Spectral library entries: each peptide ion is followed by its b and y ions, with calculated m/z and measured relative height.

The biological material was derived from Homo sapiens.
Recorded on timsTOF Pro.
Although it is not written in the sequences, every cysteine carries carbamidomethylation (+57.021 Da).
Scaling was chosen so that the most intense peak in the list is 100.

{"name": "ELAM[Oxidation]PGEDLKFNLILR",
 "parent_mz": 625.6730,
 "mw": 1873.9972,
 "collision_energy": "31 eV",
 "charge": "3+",
 "m_z": [288.203,314.171,401.287,461.206,514.371,566.348,628.414,707.906,775.482,781.424,816.943,903.577,1016.661,1131.688],
 "rel": [44,64,55,46,100,47,72,96,49,78,60,71,65,40],
 "assignment": ["y2","b3","y3","b4","y4","y9 2+","y5","y12 2+","y6","y13 2+","y14 2+","y7","y8","y9"]}

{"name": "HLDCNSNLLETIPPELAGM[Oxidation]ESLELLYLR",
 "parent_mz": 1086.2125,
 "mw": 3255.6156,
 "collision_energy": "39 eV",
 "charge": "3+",
 "m_z": [288.203,451.266,477.709,526.208,534.251,564.350,598.772,640.251,641.839,649.296,677.434,705.838,705.869,806.477,875.458,919.561,923.954,923.985,954.410,959.472,980.527,1067.494,1095.572,1196.536,1297.584,1339.693,1410.668,1507.721],
 "rel": [42,36,49,10,44,42,55,53,33,100,30,36,54,60,44,10,29,98,36,17,10,10,54,10,33,54,22,29],
 "assignment": ["y2","y3","b8 2+","b4","b9 2+","y4","b10 2+","b5","y10 2+","b11 2+","y5","b12 2+","y12 2+","y6","y15 2+","y7","b16 2+","y16 2+","b8","b17 2+","y17 2+","b9","y19 2+","b10","b11","y11","b12","b13"]}

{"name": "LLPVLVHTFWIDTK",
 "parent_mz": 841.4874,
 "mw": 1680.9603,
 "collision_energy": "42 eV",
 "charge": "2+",
 "m_z": [227.175,248.160,324.228,363.187,423.297,476.271,536.381,635.449,662.351,772.508,809.419,873.556,910.467,1020.624,1047.526,1146.594,1206.703,1259.678,1319.787,1358.747,1434.814,1455.799,1568.884],
 "rel": [41,52,30,100,62,33,60,55,67,23,56,5,76,22,40,42,11,30,16,5,12,11,19],
 "assignment": ["b2","y2","b3","y3","b4","y4","b5","b6","y5","b7","y6","b8","y7","b9","y8","y9","b10","y10","b11","y11","b12","y12","y13"]}

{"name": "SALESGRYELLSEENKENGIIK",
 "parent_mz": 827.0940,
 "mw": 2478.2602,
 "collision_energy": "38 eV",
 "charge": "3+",
 "m_z": [272.160,401.245,430.302,522.788,544.345,545.257,553.777,587.309,630.825,673.388,687.367,701.358,743.909,801.483,915.526,993.464,996.523,1025.490,1040.039,1054.000,1104.561,1106.548,1110.543,1161.103,1167.085,1260.643,1678.792],
 "rel": [68,75,100,51,52,22,63,61,41,54,37,46,43,22,21,46,27,19,65,58,28,57,38,41,19,31,9],
 "assignment": ["b3","y7 2+","y4","y9 2+","y5","b6","b10 2+","y10 2+","y11 2+","y6","y12 2+","b7","y13 2+","y7","y8","b9","y17 2+","b18 2+","y18 2+","b19 2+","y19 2+","b10","b20 2+","y20 2+","b21 2+","y11","b15"]}

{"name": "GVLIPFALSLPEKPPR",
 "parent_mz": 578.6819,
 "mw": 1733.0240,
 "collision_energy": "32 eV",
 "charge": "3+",
 "m_z": [270.181,272.172,369.224,497.319,554.330,626.362,676.390,683.411,723.415,836.499,898.540,923.531,1036.615,1107.652,1108.677],
 "rel": [37,31,46,32,100,13,35,25,28,27,19,29,16,18,22],
 "assignment": ["b3","y2","y3","y4","y10 2+","y5","y12 2+","b13 2+","y6","y7","b9","y8","y9","y10","b11"]}

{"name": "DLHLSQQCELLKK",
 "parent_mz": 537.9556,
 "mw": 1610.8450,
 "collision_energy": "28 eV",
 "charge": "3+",
 "m_z": [275.208,347.680,366.177,388.292,395.728,411.709,479.261,501.376,523.787,556.245,566.293,567.303,623.845,630.419,692.374,694.352,790.449,822.410,918.508,982.441,1046.566,1111.484,1133.598,1224.568,1246.682],
 "rel": [58,43,94,100,47,51,64,61,46,25,46,72,24,81,44,69,50,46,35,42,19,21,17,32,14],
 "assignment": ["y2","b6 2+","b3","y3","y6 2+","b7 2+","b4","y4","y8 2+","b9 2+","b5","y9 2+","y10 2+","y5","y11 2+","b6","y6","b7","y7","b8","y8","b9","y9","b10","y10"]}

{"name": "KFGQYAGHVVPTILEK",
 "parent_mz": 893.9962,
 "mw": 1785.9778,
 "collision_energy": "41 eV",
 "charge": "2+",
 "m_z": [389.239,461.251,502.324,603.371,624.314,695.351,700.424,752.373,799.492,889.432,988.500,1035.620,1087.568,1092.641,1163.678,1326.742,1398.753],
 "rel": [55,45,32,57,62,53,100,69,19,41,33,64,58,22,38,41,22],
 "assignment": ["y3","b4","y4","y5","b5","b6","y6","b7","y7","b8","b9","y9","b10","y10","y11","y12","b13"]}